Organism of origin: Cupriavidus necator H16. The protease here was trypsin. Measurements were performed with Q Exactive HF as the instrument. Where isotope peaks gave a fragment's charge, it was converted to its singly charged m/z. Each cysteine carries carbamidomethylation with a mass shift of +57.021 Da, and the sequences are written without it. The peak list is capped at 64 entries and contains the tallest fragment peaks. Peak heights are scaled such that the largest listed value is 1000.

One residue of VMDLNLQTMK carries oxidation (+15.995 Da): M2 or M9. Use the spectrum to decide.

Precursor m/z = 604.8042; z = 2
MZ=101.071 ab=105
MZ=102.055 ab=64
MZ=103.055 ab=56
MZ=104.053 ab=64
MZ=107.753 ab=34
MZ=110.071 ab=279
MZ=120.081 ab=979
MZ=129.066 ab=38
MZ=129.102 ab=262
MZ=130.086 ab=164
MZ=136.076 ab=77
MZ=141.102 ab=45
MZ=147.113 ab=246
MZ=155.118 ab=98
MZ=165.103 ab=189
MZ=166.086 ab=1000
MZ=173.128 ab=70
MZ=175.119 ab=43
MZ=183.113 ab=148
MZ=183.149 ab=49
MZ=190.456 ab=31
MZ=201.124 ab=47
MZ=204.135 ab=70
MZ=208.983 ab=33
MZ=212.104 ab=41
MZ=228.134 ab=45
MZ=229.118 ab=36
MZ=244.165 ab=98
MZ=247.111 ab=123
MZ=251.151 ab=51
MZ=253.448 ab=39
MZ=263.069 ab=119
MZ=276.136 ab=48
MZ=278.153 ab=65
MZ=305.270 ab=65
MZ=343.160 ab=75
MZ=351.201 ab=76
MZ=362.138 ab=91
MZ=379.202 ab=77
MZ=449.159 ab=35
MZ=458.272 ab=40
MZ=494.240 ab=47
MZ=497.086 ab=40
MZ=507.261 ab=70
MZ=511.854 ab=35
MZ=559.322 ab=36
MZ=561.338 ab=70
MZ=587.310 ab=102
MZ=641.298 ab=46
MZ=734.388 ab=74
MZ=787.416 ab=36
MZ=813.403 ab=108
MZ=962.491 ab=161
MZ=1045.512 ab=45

The modification is on M2: VM[+15.9949]DLNLQTMK. A modification at M2 accounts for b2 at 247.111, b3 at 362.138 and y8 at 962.491, whereas one at M9 does not.

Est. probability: 0.99
Fragment annotation: 147.11 y1 | 278.15 y2 | 379.20 y3 | 507.26 y4 | 734.39 y6 | 962.49 y8 | 247.11 b2 | 362.14 b3 | 129.10 y1-H2O | 130.09 y1-NH3 | 183.11 b2-CH4SO | 101.07 Imm-Q | 104.05 Imm-M